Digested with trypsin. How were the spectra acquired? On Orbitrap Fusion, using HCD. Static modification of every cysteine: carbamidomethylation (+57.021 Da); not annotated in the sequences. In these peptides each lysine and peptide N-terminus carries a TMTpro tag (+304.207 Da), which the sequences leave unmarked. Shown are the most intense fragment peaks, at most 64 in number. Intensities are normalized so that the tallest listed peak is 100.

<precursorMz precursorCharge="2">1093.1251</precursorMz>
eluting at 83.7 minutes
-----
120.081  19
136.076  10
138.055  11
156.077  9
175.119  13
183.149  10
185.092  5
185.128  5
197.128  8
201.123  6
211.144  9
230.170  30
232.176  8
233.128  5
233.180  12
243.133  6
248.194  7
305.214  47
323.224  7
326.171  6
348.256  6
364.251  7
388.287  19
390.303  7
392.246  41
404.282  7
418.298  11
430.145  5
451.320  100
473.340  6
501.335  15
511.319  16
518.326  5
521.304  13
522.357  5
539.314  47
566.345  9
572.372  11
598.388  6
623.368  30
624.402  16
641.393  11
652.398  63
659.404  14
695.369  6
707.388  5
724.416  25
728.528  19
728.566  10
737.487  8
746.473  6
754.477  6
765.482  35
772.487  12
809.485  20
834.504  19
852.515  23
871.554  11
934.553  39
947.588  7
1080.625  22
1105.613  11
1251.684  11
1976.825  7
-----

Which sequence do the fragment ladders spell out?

The uncharged mass of the precursor at m/z 1093.1251 (2+) is 2184.236 Da.

y ladder from the C-terminus, baseline water + proton = 19.018:
y1 451.320: +432.302 = K(+304.21)
y2 566.345: +115.025 = D
y3 623.368: +57.023 = G
y4 724.416: +101.048 = T
y6 934.553: +210.137 = a gap that may be L/I + P (this step gives no order)
y8 1105.613: +171.060 = a gap that may be G + N (this step gives no order)
Mass difference, last y ion to MH+: 1079.63 = a gap, left open

b series read N-terminus first; origin at a proton (1.007):
b1 392.246: +391.239 = S with the terminal +304.21
b2 539.314: +147.068 = F
b3 652.398: +113.084 = L/I
b4 765.482: +113.084 = L/I
b5 852.515: +87.033 = S
b7 1080.625: +228.110 = a gap that may be D + L/I, or E + V, or M + P (this step gives no order)
b9 1251.684: +171.059 = a gap that may be G + N (this step gives no order)

These steps get as far as SFLLS<228.110><171.059><210.137>TGDK, leaving the gaps open. L is written for L/I.

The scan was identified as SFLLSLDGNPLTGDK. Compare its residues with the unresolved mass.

228.110 Da is LD, whose residues add up to 228.111.
171.059 Da is GN, whose residues add up to 171.064.
210.137 Da is PL, whose residues add up to 210.137.
Total: 2184.229 Da calculated, 2184.236 Da from the precursor.

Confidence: 99%
Assigned peaks:
451.320  y1
566.345  y2
623.368  y3
724.416  y4
934.553  y6
1105.613  y8
392.246  b1
539.314  b2
652.398  b3
765.482  b4
852.515  b5
1080.625  b7
1251.684  b9
707.388  y4-NH3
521.304  b2-H2O
834.504  b5-H2O
947.588  b6-H2O
364.251  a1
511.319  a2
624.402  a3
737.487  a4
183.149  internal PL-CO
201.123  internal LS
211.144  internal PL
120.081  imm F
305.214  intact tag